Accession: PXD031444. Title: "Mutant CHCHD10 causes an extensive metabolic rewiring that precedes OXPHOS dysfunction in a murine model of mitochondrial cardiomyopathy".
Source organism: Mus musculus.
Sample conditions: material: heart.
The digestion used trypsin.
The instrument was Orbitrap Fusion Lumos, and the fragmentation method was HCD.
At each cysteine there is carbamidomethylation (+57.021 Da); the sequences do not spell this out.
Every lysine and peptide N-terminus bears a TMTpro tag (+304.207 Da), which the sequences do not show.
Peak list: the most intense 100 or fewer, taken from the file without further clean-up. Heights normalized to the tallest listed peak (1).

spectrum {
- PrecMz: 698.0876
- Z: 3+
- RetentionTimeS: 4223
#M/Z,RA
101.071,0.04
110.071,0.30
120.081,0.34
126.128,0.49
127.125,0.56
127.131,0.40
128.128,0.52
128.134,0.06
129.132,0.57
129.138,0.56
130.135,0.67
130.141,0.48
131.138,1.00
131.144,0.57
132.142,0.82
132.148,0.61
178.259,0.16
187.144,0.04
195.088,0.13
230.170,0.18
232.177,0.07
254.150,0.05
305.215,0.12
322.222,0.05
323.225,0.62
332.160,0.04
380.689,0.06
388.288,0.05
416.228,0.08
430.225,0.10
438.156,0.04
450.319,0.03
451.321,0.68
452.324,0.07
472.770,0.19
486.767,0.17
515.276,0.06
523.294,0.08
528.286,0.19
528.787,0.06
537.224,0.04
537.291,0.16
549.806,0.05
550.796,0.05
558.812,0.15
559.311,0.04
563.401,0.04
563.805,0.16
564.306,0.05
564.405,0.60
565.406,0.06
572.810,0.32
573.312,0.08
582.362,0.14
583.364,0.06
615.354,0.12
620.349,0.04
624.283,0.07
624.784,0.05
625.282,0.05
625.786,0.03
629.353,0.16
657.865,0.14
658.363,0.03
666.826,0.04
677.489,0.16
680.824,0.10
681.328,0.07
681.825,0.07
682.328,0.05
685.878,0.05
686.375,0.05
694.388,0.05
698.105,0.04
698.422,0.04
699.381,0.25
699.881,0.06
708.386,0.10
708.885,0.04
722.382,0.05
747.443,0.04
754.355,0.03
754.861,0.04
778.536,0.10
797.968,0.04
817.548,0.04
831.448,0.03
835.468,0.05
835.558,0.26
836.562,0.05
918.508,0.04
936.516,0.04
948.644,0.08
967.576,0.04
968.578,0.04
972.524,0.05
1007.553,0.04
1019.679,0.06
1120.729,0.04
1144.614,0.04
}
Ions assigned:
ion	m/z
y1 +K	451.32
y2 +L	564.41
y3 +I	677.49
y4 +T	778.54
y5 +G	835.56
y6 +L	948.64
y7 +A	1019.68
y8 +T	1120.73
b4(2+)	380.69
b5(2+) +V	430.23
b6 +L	972.52
b6(2+)	486.77
b7(2+) +T	537.29
b8 +A	1144.61
b8(2+)	572.81
b9(2+) +L	629.35
b10(2+) +G	657.87
b11(2+) +T	708.39
y5-H2O	817.55
b7-H2O(2+)	528.29
b8-H2O(2+)	563.81
b9-H2O(2+)	620.35
immonium H	110.07
intact tag	305.22
reporter	126.13
reporter	127.13
reporter	127.13
reporter	128.13
reporter	128.13
reporter	129.13
reporter	129.14
reporter	130.14
reporter	130.14
reporter	131.14
reporter	131.14
reporter	132.14
reporter	132.15
y1 13C	452.32
b7-H2O(2+) 13C	528.79
b8-H2O(2+) 13C	564.31
y2 13C	565.41
b8(2+) 13C	573.31
b10(2+) 13C	658.36
b11(2+) 13C	708.89
y5 13C	836.56
Possible sequences: {"HGCTVLTALGTILK": 0.99}
Molecular formula: C81[13C]14H164N20[15N]4O25S; Matched intensity: 72%; Bond coverage: 10 of 13; Protein: Myoglobin (Mb, P04247); Position in protein: 65-78; Observed mass: 2091.241 Da; Order not shown by the fragments: H1-T4